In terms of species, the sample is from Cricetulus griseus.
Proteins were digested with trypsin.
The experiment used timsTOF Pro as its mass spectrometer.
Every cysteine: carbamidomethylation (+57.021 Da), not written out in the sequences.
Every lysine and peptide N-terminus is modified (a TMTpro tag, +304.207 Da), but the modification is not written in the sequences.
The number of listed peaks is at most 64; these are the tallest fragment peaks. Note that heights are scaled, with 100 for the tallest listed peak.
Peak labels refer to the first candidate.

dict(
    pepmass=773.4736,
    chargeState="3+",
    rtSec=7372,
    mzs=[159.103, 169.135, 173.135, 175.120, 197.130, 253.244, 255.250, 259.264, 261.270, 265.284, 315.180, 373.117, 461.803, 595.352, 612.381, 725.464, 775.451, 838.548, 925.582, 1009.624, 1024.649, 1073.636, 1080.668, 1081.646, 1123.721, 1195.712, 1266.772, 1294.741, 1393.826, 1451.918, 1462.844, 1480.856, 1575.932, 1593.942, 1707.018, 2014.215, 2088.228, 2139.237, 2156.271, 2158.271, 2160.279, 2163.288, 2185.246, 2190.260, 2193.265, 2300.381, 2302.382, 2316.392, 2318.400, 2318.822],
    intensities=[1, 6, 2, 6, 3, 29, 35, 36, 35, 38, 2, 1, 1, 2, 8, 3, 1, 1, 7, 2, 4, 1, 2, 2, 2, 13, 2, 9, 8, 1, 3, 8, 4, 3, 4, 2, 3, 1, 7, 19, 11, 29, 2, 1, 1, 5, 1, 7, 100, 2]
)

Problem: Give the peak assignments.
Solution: 175.120 (y(1)), 612.381 (y(5)), 725.464 (y(6)), 838.548 (y(7)), 925.582 (y(8)), 1024.649 (y(9)), 1123.721 (y(10)), 461.803 (b(3)^2), 1009.624 (b(4)), 1080.668 (b(5)), 1393.826 (b(8)), 1480.856 (b(9)), 1593.942 (b(10)), 1707.018 (b(11)), 595.352 (y(5)-NH3), 1462.844 (b(9)-H2O), 1575.932 (b(10)-H2O), 2318.400 (precursor)

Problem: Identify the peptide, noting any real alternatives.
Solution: KGQSADVVSIIPVLQR
Confidence: 99%
Runners-up: -